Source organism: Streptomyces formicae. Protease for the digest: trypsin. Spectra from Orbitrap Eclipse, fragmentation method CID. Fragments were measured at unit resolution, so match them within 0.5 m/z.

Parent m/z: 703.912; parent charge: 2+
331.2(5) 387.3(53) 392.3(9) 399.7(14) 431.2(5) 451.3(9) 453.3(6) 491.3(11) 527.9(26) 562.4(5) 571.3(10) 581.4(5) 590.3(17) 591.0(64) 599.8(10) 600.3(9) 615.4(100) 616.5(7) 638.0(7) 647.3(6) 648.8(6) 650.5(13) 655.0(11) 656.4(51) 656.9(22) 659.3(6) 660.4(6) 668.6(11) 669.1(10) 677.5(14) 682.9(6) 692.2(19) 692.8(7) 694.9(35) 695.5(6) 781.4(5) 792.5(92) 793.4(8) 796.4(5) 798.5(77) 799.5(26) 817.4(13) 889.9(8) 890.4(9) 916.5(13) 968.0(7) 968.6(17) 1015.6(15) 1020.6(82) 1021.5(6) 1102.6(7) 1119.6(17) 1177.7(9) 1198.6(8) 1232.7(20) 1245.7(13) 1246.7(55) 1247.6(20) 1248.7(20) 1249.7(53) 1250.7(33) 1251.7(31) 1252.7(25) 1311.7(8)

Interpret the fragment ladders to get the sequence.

Precursor neutral mass is 1405.809 Da (m/z 703.912, charge state 2+).

y ions read from the C-terminal end; the starting point is water plus a proton (19.018):
y 387.3: +368.3 = unidentified residues
y 615.4: +228.1 = a mass that would fit D + L/I, or E + V, or M + P, or N + N
y 817.4: +202.0 = a mass that would fit A + M, or D + S, or T + T
y 916.5: +99.1 = V
y 1015.6: +99.1 = V
Final y -> MH+: 391.2 = S with the terminal +304.21

b series (read from the N-terminus; start 1.007, a proton):
b1 392.3: +391.3 = S with the terminal +304.21
b2 491.3: +99.0 = V
b3 590.3: +99.0 = V
b4 677.5: +87.2 = S
b5 792.5: +115.0 = D
b7 1020.6: +228.1 = a mass that would fit D + L/I, or E + V, or M + P, or N + N
b8 1119.6: +99.0 = V
b9 1232.7: +113.1 = L/I
From: last b ion; to: whole peptide (MH+ - H2O); difference: 156.1 = R

Sequence with mass gaps: [TMTpro]-SVVSD<gap 228.1>VLR. Each L may be isoleucine.

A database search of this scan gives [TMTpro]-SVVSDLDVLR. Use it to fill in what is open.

The gap of 228.1 is LD, calculated 228.111.
Total: 1405.810 Da calculated, 1405.809 Da from the precursor.

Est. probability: 99%
Fragment assignments: 387.3 -> y(3); 392.3 -> b(1); 491.3 -> b(2); 562.4 -> a(3); 590.3 -> b(3); 615.4 -> y(5); 616.5 -> y(5) iso1; 659.3 -> b(4)-H2O; 660.4 -> b(4)-NH3; 677.5 -> b(4); 694.9 -> precursor-H2O²⁺; 792.5 -> b(5); 793.4 -> b(5) iso1; 817.4 -> y(7); 916.5 -> y(8); 1015.6 -> y(9); 1020.6 -> b(7); 1021.5 -> b(7) iso1; 1102.6 -> b(8)-NH3; 1119.6 -> b(8); 1232.7 -> b(9)